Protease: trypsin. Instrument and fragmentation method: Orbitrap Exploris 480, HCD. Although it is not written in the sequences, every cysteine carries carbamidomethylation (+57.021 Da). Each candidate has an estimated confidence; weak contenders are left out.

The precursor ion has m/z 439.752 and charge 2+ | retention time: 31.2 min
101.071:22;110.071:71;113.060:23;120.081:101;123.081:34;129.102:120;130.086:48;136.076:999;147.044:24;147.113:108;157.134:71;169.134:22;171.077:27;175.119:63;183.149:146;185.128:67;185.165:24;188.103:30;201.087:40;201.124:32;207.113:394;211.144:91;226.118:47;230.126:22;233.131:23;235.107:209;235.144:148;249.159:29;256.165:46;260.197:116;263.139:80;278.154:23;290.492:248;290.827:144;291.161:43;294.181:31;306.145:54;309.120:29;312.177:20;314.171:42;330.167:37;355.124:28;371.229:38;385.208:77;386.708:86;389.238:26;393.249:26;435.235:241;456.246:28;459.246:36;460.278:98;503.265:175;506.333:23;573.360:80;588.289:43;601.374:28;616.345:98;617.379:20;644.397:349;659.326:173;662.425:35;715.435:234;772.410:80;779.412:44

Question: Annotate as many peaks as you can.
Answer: 147.113 y1 | 260.197 y2 | 389.238 y3 | 460.278 y4 | 573.360 y5 | 644.397 y6 | 715.435 y7 | 235.107 b2 | 306.145 b3 | 129.102 y1-H2O | 130.086 y1-NH3 | 371.229 y3-H2O | 207.113 a2 | 157.134 AL-CO internal | 185.128 AL internal | 201.087 AE internal | 256.165 AAL internal | 314.171 LAE internal | 385.208 ALAE internal | 136.076 Y immonium

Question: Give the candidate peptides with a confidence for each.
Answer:
- YAALAELK (99%)